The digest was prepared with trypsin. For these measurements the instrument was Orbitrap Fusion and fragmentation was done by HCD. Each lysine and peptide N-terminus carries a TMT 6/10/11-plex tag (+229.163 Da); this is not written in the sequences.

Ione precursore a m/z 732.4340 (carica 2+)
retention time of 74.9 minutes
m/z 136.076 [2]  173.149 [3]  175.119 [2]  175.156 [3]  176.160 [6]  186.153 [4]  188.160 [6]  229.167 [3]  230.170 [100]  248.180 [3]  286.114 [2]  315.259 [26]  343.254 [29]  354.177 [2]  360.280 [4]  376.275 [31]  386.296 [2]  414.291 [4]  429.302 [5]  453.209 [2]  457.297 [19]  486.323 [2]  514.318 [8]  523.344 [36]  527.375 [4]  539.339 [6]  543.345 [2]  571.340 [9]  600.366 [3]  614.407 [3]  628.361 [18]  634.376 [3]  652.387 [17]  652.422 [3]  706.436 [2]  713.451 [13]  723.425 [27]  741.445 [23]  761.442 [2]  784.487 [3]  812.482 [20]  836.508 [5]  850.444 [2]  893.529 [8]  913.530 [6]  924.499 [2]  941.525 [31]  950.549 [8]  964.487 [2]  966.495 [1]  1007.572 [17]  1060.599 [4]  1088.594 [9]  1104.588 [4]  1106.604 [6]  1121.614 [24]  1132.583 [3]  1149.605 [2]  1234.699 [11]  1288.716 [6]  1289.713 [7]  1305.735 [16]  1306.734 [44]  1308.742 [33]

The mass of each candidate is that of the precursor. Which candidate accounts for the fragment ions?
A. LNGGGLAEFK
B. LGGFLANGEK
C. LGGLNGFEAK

A fits best.

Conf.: high
Identified fragments: 230.17 = tag ion | 286.11 = int NGGG | 315.26 = a1 | 343.25 = b1 | 376.28 = y1 | 429.30 = a2 | 457.30 = b2 | 486.32 = a3 | 514.32 = b3 | 523.34 = y2 | 543.35 = a4 | 571.34 = b4 | 600.37 = a5 | 628.36 = b5 | 634.38 = y3-H2O | 652.39 = y3 | 713.45 = a6 | 723.43 = y4 | 741.45 = b6 | 784.49 = a7 | 812.48 = b7 | 836.51 = y5 | 893.53 = y6 | 913.53 = a8 | 924.50 = b8-NH3 | 941.53 = b8 | 950.55 = y7 | 1007.57 = y8 | 1060.60 = a9 | 1088.59 = b9 | 1104.59 = y9-NH3 | 1121.61 = y9